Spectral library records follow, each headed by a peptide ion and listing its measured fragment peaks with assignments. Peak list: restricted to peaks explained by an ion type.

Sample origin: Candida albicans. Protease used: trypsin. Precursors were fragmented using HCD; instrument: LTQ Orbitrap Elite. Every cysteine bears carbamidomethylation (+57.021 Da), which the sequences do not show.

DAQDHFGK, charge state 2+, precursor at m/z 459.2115
Mz=101.072, ab=154, ion=Imm-Q
Mz=110.072, ab=504, ion=Imm-H
Mz=120.082, ab=99, ion=Imm-F
Mz=129.103, ab=999, ion=y_1-18
Mz=130.087, ab=284, ion=y_1-17
Mz=147.114, ab=369, ion=y_1
Mz=159.077, ab=466, ion=a_2
Mz=186.125, ab=202, ion=y_2-18
Mz=187.073, ab=135, ion=b_2
Mz=204.135, ab=145, ion=y_2
Mz=351.206, ab=81, ion=y_3
Mz=357.668, ab=83, ion=y_6-17(2+)
Mz=488.264, ab=71, ion=y_4
Mz=603.293, ab=77, ion=y_5
Mz=714.326, ab=96, ion=y_6-17
Certainty: 99%

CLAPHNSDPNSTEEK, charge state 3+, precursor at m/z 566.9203
Mz=102.056, ab=95, ion=Imm-E
Mz=110.072, ab=506, ion=Imm-H
Mz=129.103, ab=336, ion=y_1-18
Mz=130.087, ab=148, ion=y_1-17
Mz=133.044, ab=309, ion=a_1
Mz=147.114, ab=208, ion=y_1
Mz=207.126, ab=66, ion=int. PH-28
Mz=212.105, ab=88, ion=int. PN
Mz=235.121, ab=234, ion=int. PH
Mz=246.128, ab=999, ion=a_2
Mz=252.111, ab=109, ion=int. HN
Mz=258.146, ab=144, ion=y_2-18
Mz=274.123, ab=178, ion=b_2
Mz=276.158, ab=110, ion=y_2
Mz=345.161, ab=123, ion=b_3
Mz=387.191, ab=66, ion=y_3-18
Mz=402.694, ab=96, ion=y_7(2+)
Mz=405.199, ab=53, ion=y_3
Mz=454.170, ab=165, ion=int. HNSD
Mz=506.248, ab=90, ion=y_4
Mz=551.224, ab=227, ion=int. PHNSD
Mz=593.283, ab=116, ion=y_5
Mz=620.766, ab=55, ion=y_11-17(2+)
Mz=629.273, ab=191, ion=y_11(2+)
Mz=677.799, ab=88, ion=y_12(2+)
Mz=707.323, ab=96, ion=y_6
Mz=787.354, ab=54, ion=y_7-17
Mz=804.380, ab=423, ion=y_7
Mz=878.352, ab=63, ion=b_8-17
Mz=895.374, ab=61, ion=b_8
Mz=901.402, ab=53, ion=y_8-18
Mz=919.413, ab=56, ion=y_8
Mz=1006.444, ab=72, ion=y_9
Mz=1120.483, ab=98, ion=y_10
Certainty: 99%

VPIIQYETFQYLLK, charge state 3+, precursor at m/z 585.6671
Mz=101.072, ab=145, ion=Imm-Q
Mz=102.056, ab=170, ion=Imm-E
Mz=120.082, ab=999, ion=Imm-F
Mz=129.103, ab=199, ion=y_1-18
Mz=130.087, ab=124, ion=y_1-17
Mz=136.077, ab=432, ion=Imm-Y
Mz=147.114, ab=184, ion=y_1
Mz=187.145, ab=39, ion=y_3(2+)
Mz=197.130, ab=62, ion=b_2
Mz=260.199, ab=67, ion=y_2
Mz=310.214, ab=41, ion=b_3
Mz=452.291, ab=50, ion=int. PIIQ
Mz=536.348, ab=42, ion=y_4
Mz=551.358, ab=43, ion=b_5
Mz=912.520, ab=45, ion=y_7
Certainty: 99%